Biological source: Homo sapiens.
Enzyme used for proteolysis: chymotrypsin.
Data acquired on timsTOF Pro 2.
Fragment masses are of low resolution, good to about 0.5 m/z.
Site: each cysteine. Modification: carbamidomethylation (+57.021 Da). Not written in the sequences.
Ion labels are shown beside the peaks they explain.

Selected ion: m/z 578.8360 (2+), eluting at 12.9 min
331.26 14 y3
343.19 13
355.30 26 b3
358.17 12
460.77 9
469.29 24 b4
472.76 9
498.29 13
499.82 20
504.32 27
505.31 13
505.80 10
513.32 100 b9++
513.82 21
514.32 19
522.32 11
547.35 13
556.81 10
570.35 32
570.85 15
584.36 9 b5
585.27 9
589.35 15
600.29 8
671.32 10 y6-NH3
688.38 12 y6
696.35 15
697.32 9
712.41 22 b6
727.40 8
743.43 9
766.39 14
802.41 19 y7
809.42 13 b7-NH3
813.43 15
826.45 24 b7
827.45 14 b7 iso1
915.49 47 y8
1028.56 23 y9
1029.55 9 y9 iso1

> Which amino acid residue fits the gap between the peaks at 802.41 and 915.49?
A difference of 113.08 is observed; it matches leucine or isoleucine (L/I), residue mass 113.08.

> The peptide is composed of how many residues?
A total of 10 residues.

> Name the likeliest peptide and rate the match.
KILNDQNKAL, probability 99%